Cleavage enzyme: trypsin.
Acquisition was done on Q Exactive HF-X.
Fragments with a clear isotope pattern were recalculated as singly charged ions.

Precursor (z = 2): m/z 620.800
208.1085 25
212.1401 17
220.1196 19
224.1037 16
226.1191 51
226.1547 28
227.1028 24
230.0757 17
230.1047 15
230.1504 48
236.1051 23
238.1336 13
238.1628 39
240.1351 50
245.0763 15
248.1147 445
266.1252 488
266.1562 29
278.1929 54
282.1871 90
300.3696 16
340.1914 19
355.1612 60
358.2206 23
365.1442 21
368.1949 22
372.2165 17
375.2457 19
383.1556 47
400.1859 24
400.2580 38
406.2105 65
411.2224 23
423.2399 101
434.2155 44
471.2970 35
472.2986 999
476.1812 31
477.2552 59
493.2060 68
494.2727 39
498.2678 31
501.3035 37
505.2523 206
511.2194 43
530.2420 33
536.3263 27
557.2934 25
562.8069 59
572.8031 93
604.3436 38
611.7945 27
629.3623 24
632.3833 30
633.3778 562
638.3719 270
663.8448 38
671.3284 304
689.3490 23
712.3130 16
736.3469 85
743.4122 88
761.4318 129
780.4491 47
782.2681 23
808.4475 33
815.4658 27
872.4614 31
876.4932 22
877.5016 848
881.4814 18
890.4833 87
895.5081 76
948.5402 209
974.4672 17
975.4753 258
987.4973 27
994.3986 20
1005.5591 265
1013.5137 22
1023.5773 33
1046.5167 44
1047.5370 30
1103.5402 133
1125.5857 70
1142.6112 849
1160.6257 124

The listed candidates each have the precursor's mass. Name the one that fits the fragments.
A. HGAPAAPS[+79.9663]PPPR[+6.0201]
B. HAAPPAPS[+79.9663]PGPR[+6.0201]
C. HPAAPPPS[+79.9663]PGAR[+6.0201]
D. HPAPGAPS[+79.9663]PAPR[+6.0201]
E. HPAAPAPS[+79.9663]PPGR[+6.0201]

It is A, HGAPAAPS[+79.9663]PPPR[+6.0201]. The b and y ions that match come to 10 for A, 2 for B, 1 for C, 2 for D and 2 for E.

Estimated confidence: 0.99
Assignments: 226.1191 -> GAP internal, 238.1336 -> a3, 240.1351 -> APA internal, 248.1147 -> b3-H2O, 266.1252 -> b3, 278.1929 -> y2, 358.2206 -> y3-NH3, 375.2457 -> y3, 434.2155 -> b5, 472.2986 -> y4, 477.2552 -> a6, 505.2523 -> b6, 611.7945 -> parent-H2O^2+, 638.3719 -> y6-H3PO4, 671.3284 -> b8-H3PO4, 736.3469 -> y6, 780.4491 -> y8-H3PO4, 877.5016 -> y9-H3PO4, 948.5402 -> y10-H3PO4, 975.4753 -> y9, 1005.5591 -> y11-H3PO4, 1046.5167 -> y10, 1103.5402 -> y11